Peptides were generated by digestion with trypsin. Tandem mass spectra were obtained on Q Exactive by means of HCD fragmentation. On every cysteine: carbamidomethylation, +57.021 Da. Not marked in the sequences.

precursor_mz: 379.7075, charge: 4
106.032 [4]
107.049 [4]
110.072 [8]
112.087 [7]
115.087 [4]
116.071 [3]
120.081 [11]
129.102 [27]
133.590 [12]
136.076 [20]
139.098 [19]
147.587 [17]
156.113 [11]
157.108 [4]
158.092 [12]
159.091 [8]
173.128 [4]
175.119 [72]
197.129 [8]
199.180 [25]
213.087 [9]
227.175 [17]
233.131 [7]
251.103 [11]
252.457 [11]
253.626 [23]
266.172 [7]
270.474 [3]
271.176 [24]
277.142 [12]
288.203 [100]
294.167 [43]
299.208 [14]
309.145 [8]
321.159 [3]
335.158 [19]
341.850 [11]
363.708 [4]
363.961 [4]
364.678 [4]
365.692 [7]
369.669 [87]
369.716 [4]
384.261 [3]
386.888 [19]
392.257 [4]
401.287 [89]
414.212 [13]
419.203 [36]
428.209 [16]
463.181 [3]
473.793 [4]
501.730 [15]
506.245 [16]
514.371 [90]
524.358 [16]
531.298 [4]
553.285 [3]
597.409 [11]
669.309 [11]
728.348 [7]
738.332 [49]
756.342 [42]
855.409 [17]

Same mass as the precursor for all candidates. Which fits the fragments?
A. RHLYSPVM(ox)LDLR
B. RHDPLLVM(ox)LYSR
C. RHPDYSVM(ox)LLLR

C, that is, RHPDYSVM(ox)LLLR. Counting the matched b and y ions gives 4 for A, 5 for B and 14 for C.

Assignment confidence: 0.99
Assignments: y(1) (175.119) | y(2) (288.203) | y(3) (401.287) | y(4) (514.371) | b(2) (294.167) | b(2)^2 (147.587) | b(4) (506.245) | b(4)^2 (253.626) | b(5) (669.309) | b(5)^2 (335.158) | b(6) (756.342) | b(7) (855.409) | b(7)^2 (428.209) | b(8)^2 (501.730) | y(1)-18 (157.108) | y(1)-17 (158.092) | y(2)-17 (271.176) | y(3)-17 (384.261) | y(5)-64 (597.409) | b(2)-17 (277.142) | b(6)-18 (738.332) | b(6)-18^2 (369.669) | b(7)-18^2 (419.203) | a(2) (266.172) | a(6) (728.348) | parent-64^4 (363.708) | internal LL-28 (199.180) | internal PD (213.087) | internal LL (227.175) | internal YS (251.103) | internal PDYS (463.181) | immonium H (110.072) | immonium R-17 (112.087) | immonium Y (136.076) | parent-64^4 isotope (363.961)